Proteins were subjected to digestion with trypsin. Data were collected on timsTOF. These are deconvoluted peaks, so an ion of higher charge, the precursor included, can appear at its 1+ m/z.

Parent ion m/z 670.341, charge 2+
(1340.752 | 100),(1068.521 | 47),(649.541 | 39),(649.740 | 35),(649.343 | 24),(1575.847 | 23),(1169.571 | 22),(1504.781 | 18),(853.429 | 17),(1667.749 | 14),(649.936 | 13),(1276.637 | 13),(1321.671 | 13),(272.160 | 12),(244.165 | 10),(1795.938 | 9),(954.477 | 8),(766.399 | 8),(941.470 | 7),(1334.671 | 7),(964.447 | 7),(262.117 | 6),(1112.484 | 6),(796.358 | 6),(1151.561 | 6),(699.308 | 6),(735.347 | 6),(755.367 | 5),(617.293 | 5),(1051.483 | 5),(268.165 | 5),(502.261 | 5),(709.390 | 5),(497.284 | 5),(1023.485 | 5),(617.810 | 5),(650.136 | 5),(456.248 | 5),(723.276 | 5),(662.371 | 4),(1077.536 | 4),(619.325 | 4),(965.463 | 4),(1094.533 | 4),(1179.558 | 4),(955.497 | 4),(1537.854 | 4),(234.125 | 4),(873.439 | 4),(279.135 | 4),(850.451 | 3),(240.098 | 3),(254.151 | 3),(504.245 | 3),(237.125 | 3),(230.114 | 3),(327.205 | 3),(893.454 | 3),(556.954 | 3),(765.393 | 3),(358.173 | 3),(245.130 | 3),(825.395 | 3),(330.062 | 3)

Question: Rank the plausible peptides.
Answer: [+57.0215]-LTNTSFTEIEK
Est. probability: 85%
Could also be: none found

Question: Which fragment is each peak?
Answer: 244.165 is a2; 254.151 is b2-H2O; 272.160 is b2; 619.325 is y5; 766.399 is y6; 853.429 is y7; 954.477 is y8; 1051.483 is y9-NH3; 1068.521 is y9; 1151.561 is y10-H2O; 1169.571 is y10